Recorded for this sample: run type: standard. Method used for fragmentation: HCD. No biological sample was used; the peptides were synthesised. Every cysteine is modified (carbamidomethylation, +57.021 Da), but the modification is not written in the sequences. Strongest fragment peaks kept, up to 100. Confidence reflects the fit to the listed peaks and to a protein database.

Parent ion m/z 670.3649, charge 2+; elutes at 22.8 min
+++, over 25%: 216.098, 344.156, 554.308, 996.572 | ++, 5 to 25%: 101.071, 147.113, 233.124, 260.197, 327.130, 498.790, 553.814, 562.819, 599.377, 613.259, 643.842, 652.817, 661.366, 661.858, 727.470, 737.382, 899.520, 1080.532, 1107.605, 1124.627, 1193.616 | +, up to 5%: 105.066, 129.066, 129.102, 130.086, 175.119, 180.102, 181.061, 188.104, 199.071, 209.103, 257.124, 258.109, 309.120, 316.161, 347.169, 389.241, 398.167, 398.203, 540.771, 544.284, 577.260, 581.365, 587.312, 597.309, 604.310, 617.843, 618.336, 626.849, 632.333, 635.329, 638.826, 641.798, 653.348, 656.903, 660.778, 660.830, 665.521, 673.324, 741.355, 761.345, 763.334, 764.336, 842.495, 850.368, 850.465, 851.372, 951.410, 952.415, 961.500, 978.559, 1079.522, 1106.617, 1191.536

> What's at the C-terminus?
Lysine, written K.

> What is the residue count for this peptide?
It has 12 residues.

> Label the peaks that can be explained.
996.572 = y9 | 216.098 = b2 | 344.156 = b3 | 554.308 = y10-NH3 2+ | 260.197 = y2 | 661.858 = prec-NH3 2+ | 553.814 = y10-H2O 2+ | 562.819 = y10 2+ | 1080.532 = b10 | 727.470 = y6 | 101.071 = immonium Q | 147.113 = y1 | 599.377 = y5 | 1124.627 = y10 | 498.790 = y9 2+ | 661.366 = prec-H2O 2+ | 1107.605 = y10-NH3 | 1193.616 = b11 | 327.130 = b3-NH3 | 613.259 = b6 | 899.520 = y8 | 129.102 = y1-H2O | 398.203 = int. PGDK | 199.071 = b2-NH3 | 978.559 = y9-H2O | 316.161 = a3 | 618.336 = y11-NH3 2+ | 1106.617 = y10-H2O | 540.771 = b10 2+ | 626.849 = y11 2+ | 597.309 = b11 2+ | 741.355 = b7 | 130.086 = y1-NH3 | 617.843 = y11-H2O 2+ | 842.495 = y7 | 389.241 = y3 | 581.365 = y5-H2O | 188.104 = a2 | 398.167 = int. QPGD | 257.124 = int. QQ

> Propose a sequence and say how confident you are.
SQQPGDKPLELK (high)
Likely interfering peptide: GAEETSWSGEER, charge 2, m/z 669.28; its peaks: 129.066 = b2 | 175.119 = y1 | 258.109 = b3 | 577.260 = y5 | 763.334 = y6 | 850.368 = y7